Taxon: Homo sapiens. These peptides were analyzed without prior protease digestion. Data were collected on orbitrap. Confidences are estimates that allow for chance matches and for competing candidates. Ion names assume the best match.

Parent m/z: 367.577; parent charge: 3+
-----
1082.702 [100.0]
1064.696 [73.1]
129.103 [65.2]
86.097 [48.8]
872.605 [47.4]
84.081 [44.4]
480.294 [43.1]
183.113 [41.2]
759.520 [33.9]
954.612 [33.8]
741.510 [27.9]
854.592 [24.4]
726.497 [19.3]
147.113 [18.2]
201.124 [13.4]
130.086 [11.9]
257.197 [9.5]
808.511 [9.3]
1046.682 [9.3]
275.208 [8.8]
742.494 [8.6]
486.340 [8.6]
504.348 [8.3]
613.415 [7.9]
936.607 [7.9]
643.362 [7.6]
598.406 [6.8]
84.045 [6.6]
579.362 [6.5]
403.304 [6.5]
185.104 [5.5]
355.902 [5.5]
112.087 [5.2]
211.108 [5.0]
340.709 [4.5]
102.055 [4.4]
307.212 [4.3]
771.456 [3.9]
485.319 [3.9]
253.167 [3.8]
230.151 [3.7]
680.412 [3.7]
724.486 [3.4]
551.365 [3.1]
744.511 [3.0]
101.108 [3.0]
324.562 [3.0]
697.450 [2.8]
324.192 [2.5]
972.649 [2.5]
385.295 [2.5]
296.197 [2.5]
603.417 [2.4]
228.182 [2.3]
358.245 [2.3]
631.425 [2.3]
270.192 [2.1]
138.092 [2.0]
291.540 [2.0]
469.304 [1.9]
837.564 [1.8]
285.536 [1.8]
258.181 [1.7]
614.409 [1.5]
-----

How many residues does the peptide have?
The peptide is 9 residues long.

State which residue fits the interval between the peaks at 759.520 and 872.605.
A difference of 113.085 is observed; it matches leucine or isoleucine (L/I), residue mass 113.084.

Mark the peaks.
{"147.113": "y(1)", "275.208": "y(2)", "403.304": "y(3)", "504.348": "y(4)", "603.417": "y(5)", "759.520": "y(6)", "872.605": "y(7)", "291.540": "y(7)^3", "486.340": "y(8)^2", "324.562": "y(8)^3", "954.612": "b(8)", "129.103": "y(1)-H2O", "130.086": "y(1)-NH3", "257.197": "y(2)-H2O", "258.181": "y(2)-NH3", "385.295": "y(3)-H2O", "741.510": "y(6)-H2O", "742.494": "y(6)-NH3", "854.592": "y(7)-H2O", "211.108": "b(2)-H2O", "324.192": "b(3)-H2O", "480.294": "b(4)-H2O", "579.362": "b(5)-H2O", "680.412": "b(6)-H2O", "340.709": "b(6)-H2O^2", "808.511": "b(7)-H2O", "936.607": "b(8)-H2O", "102.055": "a(1)", "201.124": "a(2)", "230.151": "internal TK", "270.192": "internal IR", "358.245": "internal TKK", "485.319": "internal RVTK", "84.045": "immonium E-H2O", "84.081": "immonium K-NH3", "86.097": "immonium L/I", "101.108": "immonium K", "112.087": "immonium R-NH3"}

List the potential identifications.
EVIRVTKKK
Certainty: confident, 99%